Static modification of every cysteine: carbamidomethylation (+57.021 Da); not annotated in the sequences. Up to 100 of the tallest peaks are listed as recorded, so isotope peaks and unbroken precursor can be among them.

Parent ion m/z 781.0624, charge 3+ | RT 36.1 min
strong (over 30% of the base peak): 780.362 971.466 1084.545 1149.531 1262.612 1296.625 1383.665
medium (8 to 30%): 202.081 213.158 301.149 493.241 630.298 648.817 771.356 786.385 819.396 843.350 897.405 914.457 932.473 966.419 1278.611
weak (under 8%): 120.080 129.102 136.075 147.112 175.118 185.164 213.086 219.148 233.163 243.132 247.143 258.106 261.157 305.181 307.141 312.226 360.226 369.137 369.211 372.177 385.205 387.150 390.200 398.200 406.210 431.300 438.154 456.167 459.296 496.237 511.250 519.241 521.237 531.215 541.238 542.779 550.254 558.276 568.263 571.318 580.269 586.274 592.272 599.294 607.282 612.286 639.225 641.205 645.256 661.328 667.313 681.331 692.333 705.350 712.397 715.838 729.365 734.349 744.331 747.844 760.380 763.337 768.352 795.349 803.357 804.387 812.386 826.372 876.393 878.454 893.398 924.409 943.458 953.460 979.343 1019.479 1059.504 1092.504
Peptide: VLVFIEEQSPDIGQGVHGMGTK
Certainty: high, 99%
Alternative assignments: none close
Chemical formula: C103H165N27O33S
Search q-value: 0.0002
Protein match: S-adenosylmethionine synthase (PPAR00522_LOCUS7771, A0A7S0YBR9)
Residues: 95-116
Labelled peaks: 120.080: F immonium, 129.102: y1-H2O, 147.112: y1, 185.164: a2, 213.086: int. PD, 213.158: b2, 219.148: int. VF-CO, 233.163: int. FI-CO, 243.132: int. IE, 247.143: int. VF, 258.106: int. EQ, 261.157: int. FI, 305.181: y3, 307.141: y6-NH3²⁺, 312.226: b3, 360.226: int. LVF, 369.137: int. EEQ-H2O, 372.177: int. IEE, 387.150: int. EEQ, 390.200: int. FIE, 431.300: a4, 459.296: b4, 493.241: y5, 511.250: int. PDIGQ, 519.241: int. FIEE, 542.779: y11²⁺, 612.286: y6-H2O, 630.298: y6, 648.817: y13²⁺, 692.333: y14²⁺, 729.365: y7, 747.844: y15-NH3²⁺, 786.385: y8, 876.393: y17-H2O²⁺, 953.460: y10-H2O, 971.466: y10, 1084.545: y11, 1278.611: y13-H2O, 1296.625: y13, 1383.665: y14
Likely interfering peptide: SNVIGCLNLADVCK [z=2] - 202.081: b2, 301.149: b3, 406.210: y3, 521.237: y4, 592.272: y5, 819.396: y7, 1092.504: y9, 1149.531: y10, 1262.612: y11

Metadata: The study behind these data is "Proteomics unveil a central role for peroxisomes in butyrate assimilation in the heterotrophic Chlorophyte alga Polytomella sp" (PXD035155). Sampled organism(s): Polytomella sp. SAG 198.80. The sample: strain: SAG 198.80; material: cells; medium: HAP medium with acetate (1 gC/L); time: exponential growth phase. Enzyme used for proteolysis: trypsin. The data come from Q Exactive HF.